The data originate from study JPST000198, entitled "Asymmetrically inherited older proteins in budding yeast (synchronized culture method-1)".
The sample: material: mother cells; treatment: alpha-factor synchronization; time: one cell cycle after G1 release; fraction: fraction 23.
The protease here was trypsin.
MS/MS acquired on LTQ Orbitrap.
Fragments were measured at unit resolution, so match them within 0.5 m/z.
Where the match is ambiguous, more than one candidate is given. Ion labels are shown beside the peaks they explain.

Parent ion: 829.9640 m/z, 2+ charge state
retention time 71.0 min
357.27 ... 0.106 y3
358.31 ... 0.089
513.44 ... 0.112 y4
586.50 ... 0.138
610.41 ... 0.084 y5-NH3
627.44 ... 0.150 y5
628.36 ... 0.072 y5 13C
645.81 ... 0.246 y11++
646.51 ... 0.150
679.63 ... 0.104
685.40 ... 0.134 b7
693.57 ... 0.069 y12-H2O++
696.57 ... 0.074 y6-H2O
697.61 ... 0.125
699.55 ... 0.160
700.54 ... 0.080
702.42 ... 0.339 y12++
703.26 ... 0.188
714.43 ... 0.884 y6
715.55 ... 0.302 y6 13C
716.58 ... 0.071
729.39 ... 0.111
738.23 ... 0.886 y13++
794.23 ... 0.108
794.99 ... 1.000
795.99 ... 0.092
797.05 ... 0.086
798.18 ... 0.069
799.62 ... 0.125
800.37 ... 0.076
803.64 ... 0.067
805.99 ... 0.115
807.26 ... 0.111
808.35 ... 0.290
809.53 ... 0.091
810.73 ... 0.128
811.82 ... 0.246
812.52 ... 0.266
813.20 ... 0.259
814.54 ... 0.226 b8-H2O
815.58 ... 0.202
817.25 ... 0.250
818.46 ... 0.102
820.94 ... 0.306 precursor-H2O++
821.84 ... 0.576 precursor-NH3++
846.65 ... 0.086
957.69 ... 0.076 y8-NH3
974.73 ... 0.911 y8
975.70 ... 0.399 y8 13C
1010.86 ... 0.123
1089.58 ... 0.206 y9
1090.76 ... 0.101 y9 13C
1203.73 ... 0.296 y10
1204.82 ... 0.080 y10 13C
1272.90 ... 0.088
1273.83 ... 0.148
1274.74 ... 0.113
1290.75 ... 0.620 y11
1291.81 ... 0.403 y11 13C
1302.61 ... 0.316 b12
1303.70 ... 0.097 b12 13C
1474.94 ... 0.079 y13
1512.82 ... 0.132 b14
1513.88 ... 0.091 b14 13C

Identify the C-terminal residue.
Lysine [K].

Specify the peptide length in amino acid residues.
Its length is 15 residues.

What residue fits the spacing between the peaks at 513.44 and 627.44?
They sit 114.00 apart, and that matches asparagine (N) (residue mass 114.04).

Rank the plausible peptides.
1. AIAISNDFISNRPIK | 99%

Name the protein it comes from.
tRNA dimethylallyltransferase (MOD5, P07884), residues 331 to 345.

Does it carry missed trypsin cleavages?
No, none.

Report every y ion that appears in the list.
y3, y4, y5, y6, y8, y9, y10, y11, y12 and y13.